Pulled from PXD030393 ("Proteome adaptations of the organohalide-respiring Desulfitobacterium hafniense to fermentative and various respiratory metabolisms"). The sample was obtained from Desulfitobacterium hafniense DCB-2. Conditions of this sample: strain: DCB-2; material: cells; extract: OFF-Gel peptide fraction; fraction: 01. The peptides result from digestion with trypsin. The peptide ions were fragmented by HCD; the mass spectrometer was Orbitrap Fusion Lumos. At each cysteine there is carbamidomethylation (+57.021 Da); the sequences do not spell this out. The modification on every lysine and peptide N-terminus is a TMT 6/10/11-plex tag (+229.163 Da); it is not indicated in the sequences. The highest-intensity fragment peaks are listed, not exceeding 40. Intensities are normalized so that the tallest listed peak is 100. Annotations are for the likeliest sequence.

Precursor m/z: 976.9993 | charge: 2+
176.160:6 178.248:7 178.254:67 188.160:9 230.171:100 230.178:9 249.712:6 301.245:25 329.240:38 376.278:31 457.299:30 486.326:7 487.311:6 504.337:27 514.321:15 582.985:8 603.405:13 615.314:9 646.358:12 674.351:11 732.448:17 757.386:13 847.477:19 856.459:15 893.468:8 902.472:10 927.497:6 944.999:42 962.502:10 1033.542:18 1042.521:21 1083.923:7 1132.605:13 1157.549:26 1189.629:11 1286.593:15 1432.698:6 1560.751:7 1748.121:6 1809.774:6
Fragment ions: 230.17 -> intact tag; 301.25 -> a1; 329.24 -> b1; 376.28 -> y1; 457.30 -> b2; 486.33 -> a3; 487.31 -> y2-NH3; 504.34 -> y2; 514.32 -> b3; 603.41 -> y3; 646.36 -> a4; 674.35 -> b4; 732.45 -> y4; 757.39 -> b5-CH4SO; 847.48 -> y5; 856.46 -> b6-CH4SO; 927.50 -> b7-CH4SO; 945.00 -> precursor-CH4SO²⁺; 962.50 -> y6; 1033.54 -> y7; 1042.52 -> b8-CH4SO; 1132.61 -> y8; 1157.55 -> b9-CH4SO; 1286.59 -> b10-CH4SO; 1432.70 -> y11-CH4SO; 1560.75 -> y12-CH4SO
Best candidate: VQGCM(ox)VADDEVQK
Reliability: 99%
Theoretical neutral mass: 1951.9749 Da
Mass error: +4.7 ppm
Backbone bonds with an ion: 12 of 12
Protein match: Cell divisionFtsK/SpoIIIE (Dhaf_2954, B8FYQ4)
Residues: 759-771
Measured neutral mass: 1951.984 Da
Residues whose order the peaks leave open: none